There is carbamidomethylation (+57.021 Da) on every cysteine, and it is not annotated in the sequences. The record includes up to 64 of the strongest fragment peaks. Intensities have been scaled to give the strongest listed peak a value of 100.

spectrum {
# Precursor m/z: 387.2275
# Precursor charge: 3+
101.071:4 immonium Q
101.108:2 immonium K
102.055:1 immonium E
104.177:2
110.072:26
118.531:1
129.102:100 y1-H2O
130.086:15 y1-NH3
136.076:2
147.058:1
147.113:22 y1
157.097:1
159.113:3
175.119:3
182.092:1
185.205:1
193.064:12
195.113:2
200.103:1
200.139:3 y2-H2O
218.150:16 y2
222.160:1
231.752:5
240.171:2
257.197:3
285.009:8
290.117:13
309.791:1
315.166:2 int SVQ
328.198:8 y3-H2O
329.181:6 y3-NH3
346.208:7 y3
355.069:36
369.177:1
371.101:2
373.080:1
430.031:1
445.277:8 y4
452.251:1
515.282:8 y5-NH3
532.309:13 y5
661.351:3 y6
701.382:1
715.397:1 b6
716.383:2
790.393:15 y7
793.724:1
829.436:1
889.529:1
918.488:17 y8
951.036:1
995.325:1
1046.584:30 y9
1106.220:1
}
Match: IKKEESVQAK, confident
PTMs: none | Molecular formula: C50H90N14O17 | Monoisotopic mass: 1158.6608 Da | Precursor error: -0.1 ppm | Explained intensity: 67% | Bond coverage: 9 of 9 | Neutral mass: 1158.661 Da

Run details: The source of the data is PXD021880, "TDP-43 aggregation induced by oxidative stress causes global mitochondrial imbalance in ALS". The biological source of the sample is Mus musculus. Peptides were produced with trypsin as the protease. The experiment used Q Exactive HF as its mass spectrometer. Peaks come from MaxQuant's processed lists, in which most multiply charged fragments are given as 1+.